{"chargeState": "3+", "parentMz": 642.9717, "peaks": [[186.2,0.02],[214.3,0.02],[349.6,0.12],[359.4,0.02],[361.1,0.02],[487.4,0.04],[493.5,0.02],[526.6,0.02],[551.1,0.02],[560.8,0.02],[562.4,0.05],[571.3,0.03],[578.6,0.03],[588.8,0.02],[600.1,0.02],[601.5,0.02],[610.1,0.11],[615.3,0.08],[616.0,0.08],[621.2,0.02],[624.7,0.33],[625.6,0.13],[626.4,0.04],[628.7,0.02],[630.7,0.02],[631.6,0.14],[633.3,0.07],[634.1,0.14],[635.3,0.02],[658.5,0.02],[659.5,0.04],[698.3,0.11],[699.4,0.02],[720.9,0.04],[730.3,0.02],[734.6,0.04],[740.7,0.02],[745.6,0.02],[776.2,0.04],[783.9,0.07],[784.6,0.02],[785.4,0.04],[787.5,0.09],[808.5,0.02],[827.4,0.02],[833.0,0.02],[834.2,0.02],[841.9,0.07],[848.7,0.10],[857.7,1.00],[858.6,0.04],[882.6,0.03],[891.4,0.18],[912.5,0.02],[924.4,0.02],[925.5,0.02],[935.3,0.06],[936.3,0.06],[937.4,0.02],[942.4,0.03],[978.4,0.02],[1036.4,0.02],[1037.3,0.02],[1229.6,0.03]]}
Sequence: NVFVMHGSLDEPNPENK
Confidence in the match: 0.99
Also possible: none close
Mods: none; Elemental formula: C83H127N23O28S; Mass error: -0.5 ppm; Backbone bonds with an ion: 9 of 16; Neutral mass: 1925.893 Da; Residues whose order the peaks leave open: N1-V2, M5-G7, S8-L9, P12-N13, P14-E15, N16-K17
Assignments: 487.4 y4+, 698.3 y6+, 349.6 y6++, 942.4 y8+, 734.6 y13++, 783.9 y14++, 857.7 y15++, 785.4 b7+, 551.1 b10++, 1229.6 b11+, 615.3 b11++, 720.9 b13++, 834.2 b15++, 848.7 y15-H2O++, 699.4 y6+ iso1

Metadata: Species in the dataset: Bathymodiolus thermophilus and Bathymodiolus azoricus. Sample conditions: material: gill tissue. Digested with trypsin. Expect fragment mass errors of up to 0.5 m/z.